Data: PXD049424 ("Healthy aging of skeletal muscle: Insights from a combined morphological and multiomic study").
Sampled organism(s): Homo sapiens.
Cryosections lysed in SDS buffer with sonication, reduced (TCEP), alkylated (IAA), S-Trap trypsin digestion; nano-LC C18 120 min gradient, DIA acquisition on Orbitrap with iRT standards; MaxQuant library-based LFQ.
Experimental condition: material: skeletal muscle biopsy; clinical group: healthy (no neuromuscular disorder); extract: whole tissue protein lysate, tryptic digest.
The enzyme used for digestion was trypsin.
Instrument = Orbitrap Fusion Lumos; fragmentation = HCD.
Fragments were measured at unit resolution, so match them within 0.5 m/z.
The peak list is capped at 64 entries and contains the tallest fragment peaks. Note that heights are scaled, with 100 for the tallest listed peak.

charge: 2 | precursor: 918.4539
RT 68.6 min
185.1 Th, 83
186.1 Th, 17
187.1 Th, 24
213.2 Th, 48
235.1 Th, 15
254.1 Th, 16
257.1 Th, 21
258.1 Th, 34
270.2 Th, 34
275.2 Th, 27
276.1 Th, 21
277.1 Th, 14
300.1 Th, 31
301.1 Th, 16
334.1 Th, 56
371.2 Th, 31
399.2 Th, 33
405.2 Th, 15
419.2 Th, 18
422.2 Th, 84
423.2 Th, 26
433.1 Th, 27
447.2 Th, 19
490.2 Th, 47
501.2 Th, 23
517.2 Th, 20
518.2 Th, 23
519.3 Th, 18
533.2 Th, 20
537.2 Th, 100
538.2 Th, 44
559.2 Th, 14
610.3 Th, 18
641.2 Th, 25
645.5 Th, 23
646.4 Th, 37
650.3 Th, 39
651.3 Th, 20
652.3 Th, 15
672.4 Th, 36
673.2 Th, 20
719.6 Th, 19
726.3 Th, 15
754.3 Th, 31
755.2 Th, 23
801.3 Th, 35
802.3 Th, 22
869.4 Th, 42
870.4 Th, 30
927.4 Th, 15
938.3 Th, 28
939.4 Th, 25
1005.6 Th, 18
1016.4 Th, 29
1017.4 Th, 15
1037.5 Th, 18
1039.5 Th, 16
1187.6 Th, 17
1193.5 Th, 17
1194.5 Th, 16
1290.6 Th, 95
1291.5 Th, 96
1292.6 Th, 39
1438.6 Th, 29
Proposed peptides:
1. VIGEFPGVVHC(triox)LDFQK, probability 0.90
Modifications: trioxidation on C11; Molecular formula: C83H126N20O25S; Calculated mass: 1834.8924 Da; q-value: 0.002; Taxon: Homo sapiens
What each peak is: 275.2 is y2, 422.2 is y3, 537.2 is y4, 650.3 is y5, 801.3 is y6, 938.3 is y7, 1037.5 is y8, 1193.5 is y10, 1290.6 is y11, 719.6 is y12++, 869.4 is y15++, 213.2 is b2, 270.2 is b3, 399.2 is b4, 257.1 is y2-H2O, 258.1 is y2-NH3, 405.2 is y3-NH3, 185.1 is a2, 371.2 is a4, 518.2 is a5, 423.2 is y3 M+1, 538.2 is y4 M+1, 651.3 is y5 M+1, 802.3 is y6 M+1, 1194.5 is y10 M+1, 1291.5 is y11 M+1